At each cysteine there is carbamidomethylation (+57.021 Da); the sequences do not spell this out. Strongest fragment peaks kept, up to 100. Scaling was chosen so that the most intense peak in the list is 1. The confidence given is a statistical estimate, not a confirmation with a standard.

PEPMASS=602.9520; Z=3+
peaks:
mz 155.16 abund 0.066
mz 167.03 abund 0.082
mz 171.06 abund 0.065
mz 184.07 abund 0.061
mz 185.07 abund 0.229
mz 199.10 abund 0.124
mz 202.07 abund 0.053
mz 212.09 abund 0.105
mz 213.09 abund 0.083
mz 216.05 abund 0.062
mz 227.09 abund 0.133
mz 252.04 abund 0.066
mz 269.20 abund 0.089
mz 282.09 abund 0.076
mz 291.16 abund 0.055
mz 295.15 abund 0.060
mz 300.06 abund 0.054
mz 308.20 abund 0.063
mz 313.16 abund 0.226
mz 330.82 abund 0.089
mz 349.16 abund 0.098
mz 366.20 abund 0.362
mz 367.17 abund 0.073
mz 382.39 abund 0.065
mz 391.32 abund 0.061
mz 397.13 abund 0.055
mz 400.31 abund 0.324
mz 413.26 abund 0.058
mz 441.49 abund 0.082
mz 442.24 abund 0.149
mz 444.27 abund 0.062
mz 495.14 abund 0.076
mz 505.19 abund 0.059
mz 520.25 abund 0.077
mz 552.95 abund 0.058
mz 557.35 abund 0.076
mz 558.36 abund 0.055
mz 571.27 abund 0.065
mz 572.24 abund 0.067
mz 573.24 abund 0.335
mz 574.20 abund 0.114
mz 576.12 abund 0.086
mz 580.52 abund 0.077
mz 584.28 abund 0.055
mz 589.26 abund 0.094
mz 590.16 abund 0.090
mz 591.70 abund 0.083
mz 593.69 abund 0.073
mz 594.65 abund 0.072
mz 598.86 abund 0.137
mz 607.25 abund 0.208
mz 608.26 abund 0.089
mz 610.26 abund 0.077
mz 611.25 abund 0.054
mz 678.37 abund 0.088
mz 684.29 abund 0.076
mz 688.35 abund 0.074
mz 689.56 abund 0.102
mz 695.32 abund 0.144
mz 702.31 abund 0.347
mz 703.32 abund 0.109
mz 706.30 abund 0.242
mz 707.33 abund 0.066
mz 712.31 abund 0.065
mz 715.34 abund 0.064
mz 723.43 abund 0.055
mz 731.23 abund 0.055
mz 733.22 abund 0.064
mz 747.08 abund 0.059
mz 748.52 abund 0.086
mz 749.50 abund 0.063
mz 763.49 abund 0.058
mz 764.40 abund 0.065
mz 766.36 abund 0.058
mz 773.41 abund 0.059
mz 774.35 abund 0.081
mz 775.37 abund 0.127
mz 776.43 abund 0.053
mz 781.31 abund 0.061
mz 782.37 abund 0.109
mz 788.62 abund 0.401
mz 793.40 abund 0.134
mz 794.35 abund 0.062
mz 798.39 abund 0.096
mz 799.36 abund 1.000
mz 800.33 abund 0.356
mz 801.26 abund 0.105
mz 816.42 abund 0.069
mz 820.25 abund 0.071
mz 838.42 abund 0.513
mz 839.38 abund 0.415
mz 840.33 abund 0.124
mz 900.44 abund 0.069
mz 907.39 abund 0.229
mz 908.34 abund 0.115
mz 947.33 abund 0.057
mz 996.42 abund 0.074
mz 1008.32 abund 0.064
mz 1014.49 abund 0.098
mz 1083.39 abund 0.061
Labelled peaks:
y(1)-H2O	167.03
y(1)	185.07
b(3)-NH3	291.16
b(3)	308.20
y(2)	313.16
b(8)(2+)	397.13
y(6)(2+)	400.31
y(3)	442.24
b(5)	520.25
y(4)	573.24
y(4) 13C	574.20
b(6)-H2O	589.26
b(6)	607.25
b(6) 13C	608.26
a(7)	678.37
y(5)-H2O	684.29
b(7)-H2O	688.35
y(5)	702.31
y(5) 13C	703.32
b(7)	706.30
b(7) 13C	707.33
b(8)-H2O	775.37
b(8)-H2O 13C	776.43
y(6)-H2O	781.31
y(6)-NH3	782.37
b(8)	793.40
b(8) 13C	794.35
y(14)-H2O(2+)	798.39
y(6)	799.36
y(6) 13C	800.33
y(7)	900.44
b(9)	907.39
b(9) 13C	908.34
y(8)	1014.49
Possible peptides:
- K(+8.01)GNPDSVSNTPEMEQR(+10.01) | confident
Elemental formula: C59[13C]12H117N17[15N]6O29S; Calculated monoisotopic mass: 1805.8333 Da; Precursor error: +0.5 ppm; Share of listed intensity explained: 47%; Bond coverage: 12 of 15; Species: Homo sapiens; Precursor neutral mass: 1805.834 Da

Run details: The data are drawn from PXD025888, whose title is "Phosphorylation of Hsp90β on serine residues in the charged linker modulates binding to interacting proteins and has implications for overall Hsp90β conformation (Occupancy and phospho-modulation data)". Organism: Homo sapiens. Analysis was carried out on Orbitrap Fusion. Low-resolution MS/MS; allow 0.5 m/z on fragment masses.